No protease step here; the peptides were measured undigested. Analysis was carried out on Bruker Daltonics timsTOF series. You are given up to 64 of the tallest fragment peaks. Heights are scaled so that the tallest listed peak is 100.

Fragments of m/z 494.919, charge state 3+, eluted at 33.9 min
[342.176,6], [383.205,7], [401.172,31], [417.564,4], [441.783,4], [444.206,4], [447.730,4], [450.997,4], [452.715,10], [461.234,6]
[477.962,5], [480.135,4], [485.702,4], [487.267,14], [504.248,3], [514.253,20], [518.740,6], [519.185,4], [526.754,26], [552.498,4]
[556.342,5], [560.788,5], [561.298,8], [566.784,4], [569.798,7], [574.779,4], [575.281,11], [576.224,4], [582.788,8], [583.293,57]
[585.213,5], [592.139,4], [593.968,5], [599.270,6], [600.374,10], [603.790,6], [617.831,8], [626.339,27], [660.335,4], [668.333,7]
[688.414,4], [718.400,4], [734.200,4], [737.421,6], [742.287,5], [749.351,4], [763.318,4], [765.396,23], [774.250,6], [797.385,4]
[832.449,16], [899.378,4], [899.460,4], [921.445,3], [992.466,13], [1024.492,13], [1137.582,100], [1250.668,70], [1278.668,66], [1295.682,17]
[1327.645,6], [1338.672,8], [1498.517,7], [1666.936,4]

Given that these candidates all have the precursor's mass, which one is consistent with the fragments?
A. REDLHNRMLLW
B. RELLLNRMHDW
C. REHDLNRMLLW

Option: A; peptide: REDLHNRMLLW.

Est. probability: 0.99
Fragment ions: 718.400 -> y5; 832.449 -> y6; 401.172 -> b3; 514.253 -> b4; 921.445 -> b7; 461.234 -> b7^2; 526.754 -> b8^2; 583.293 -> b9^2; 1278.668 -> b10; 452.715 -> b7-17^2; 574.779 -> b9-17^2; 1250.668 -> a10